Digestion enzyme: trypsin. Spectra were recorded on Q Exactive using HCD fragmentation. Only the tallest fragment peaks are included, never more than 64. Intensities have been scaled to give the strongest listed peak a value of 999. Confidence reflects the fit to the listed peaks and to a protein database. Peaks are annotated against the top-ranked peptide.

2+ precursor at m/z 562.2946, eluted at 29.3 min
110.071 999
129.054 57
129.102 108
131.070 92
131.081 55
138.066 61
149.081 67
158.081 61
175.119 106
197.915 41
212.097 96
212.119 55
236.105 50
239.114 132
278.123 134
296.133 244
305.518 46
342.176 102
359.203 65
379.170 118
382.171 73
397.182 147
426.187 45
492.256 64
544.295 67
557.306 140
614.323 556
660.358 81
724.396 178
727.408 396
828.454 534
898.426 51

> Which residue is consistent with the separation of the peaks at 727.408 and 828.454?
A difference of 101.046 is observed; it matches threonine (T), residue mass 101.048.

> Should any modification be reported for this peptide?
No reportable modification.

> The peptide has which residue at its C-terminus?
R = arginine.

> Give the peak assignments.
110.071: Imm-H
131.081: a2
175.119: y1
239.114: HT internal
278.123: b3-H2O
296.133: b3
342.176: y3-NH3
359.203: y3
379.170: b4-H2O
397.182: b4
492.256: b5-H2O
557.306: y5
614.323: y6
727.408: y7
828.454: y8

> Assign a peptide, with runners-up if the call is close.
SAHTLGPTPSR (confidence 99%)

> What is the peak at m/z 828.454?
mz=828.454; ion=y8; description=the last 8 residues (TLGPTPSR), charge 1+

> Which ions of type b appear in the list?
b3 and b4.

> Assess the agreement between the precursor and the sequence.
Using the theoretical m/z of 562.2964, one obtains an error of -3.1 ppm.

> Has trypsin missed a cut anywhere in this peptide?
The peptide contains none.